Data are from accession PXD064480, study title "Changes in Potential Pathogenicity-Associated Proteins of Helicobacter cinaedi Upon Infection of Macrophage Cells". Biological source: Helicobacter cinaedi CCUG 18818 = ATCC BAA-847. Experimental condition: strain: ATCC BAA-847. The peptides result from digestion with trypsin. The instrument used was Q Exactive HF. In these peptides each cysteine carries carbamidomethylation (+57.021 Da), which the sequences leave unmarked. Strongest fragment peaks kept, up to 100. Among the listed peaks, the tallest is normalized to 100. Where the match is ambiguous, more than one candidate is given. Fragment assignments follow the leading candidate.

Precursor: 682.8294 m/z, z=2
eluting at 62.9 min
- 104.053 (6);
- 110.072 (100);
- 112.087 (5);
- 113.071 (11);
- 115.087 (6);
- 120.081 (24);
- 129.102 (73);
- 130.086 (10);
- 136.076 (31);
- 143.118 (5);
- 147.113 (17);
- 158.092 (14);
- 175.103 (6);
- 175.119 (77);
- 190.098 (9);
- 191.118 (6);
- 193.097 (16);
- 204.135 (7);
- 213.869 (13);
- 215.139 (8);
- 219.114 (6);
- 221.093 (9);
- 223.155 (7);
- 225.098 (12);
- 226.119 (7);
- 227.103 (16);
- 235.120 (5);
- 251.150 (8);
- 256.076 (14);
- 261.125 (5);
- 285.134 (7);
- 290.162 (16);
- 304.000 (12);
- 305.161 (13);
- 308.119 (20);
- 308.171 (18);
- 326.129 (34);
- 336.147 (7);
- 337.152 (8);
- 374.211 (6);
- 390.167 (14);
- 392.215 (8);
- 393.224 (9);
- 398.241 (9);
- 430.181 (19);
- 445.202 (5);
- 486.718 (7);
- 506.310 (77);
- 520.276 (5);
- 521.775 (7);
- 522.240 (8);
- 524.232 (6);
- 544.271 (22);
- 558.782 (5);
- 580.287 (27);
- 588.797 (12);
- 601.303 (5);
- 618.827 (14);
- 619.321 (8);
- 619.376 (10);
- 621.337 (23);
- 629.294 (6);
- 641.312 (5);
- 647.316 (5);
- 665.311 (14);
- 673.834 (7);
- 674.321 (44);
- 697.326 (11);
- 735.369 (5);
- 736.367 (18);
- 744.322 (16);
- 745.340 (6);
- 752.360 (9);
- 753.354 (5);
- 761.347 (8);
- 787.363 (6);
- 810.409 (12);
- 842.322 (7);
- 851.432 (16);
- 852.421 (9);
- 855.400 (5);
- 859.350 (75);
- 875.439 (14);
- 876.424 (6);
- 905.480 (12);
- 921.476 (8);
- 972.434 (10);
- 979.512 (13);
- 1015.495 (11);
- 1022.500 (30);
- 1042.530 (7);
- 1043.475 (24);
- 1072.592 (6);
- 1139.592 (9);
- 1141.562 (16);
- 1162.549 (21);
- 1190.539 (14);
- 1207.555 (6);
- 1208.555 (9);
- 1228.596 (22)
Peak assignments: y1 = 175.119; y3 = 393.224; y4 = 506.310; y5 = 621.337; y6 = 736.367; y8^2 = 520.276; y9^2 = 588.797; b3 = 326.129; b5 = 629.294; b6 = 744.322; b7 = 859.350; b7^2 = 430.181; b8 = 972.434; b8^2 = 486.718; b9 = 1043.475; b9^2 = 522.240; b10 = 1190.539; y1-17 = 158.092; y2-17 = 305.161; y7-17 = 875.439; y8-17 = 1022.500; y9-17^2 = 580.287; b3-18 = 308.119; b7-17 = 842.322; a5 = 601.303; a10 = 1162.549; p-18^2 = 673.834; p-17^2 = 674.321; int. AF-28 = 191.118; int. AF = 219.114; int. HF = 285.134; immonium M = 104.053; immonium H = 110.072; immonium R-17 = 112.087; immonium F = 120.081
Sequence: GMHFRDDIAFR - confident
Modified residues: none; Precursor error: -0.9 ppm; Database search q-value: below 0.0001; Source protein: Phosphoribosylamine--glycine ligase (purD, A0AAI8QGD7); Position in protein: 412-422; Order not shown by the fragments: G1-M2, F4-R5